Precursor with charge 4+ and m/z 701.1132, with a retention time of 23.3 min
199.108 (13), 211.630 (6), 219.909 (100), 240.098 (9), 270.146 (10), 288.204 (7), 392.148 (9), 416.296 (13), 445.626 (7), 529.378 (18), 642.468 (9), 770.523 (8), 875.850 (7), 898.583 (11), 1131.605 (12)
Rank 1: [Acetyl]-SDFQKEKVEEQEQQQQQIIKIR
Match probability: 0.90
Calculated mass: 2800.4355 Da | Cleavages seen: 7 of 21 | Protein: Small ribosomal subunit protein uS10 (RPS20, P38701) | Taxon: Saccharomyces cerevisiae | Precursor neutral mass: 2800.424 Da
Interpreted peaks: 529.38 is y4+, 416.30 is y3+, 898.58 is y7+, 642.47 is y5+, 392.15 is b3+, 770.52 is y6+, 288.20 is y2+

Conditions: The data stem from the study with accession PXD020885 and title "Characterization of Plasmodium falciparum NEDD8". This sample is of Saccharomyces cerevisiae origin. The study asks whether Plasmodium falciparum NEDD8 is a functional NEDD8 that conjugates to cullins. HA-tagged PfNEDD8 or yeast Rub1 was expressed in a Saccharomyces cerevisiae rub1 deletion strain, and anti-HA immunoprecipitates were analysed by mass spectrometry in three independent experiments. Immunoprecipitates from the wild type strain served as the negative control. The sample: strain: BY4741; material: anti-HA immunoprecipitate of cell lysate; genotype: wild type; treatment: anti-HA immunoprecipitation; medium: YPD; extract: in-gel tryptic digest. The proteins were cleaved with trypsin. Tandem mass spectra were obtained on Q Exactive HF by means of HCD fragmentation.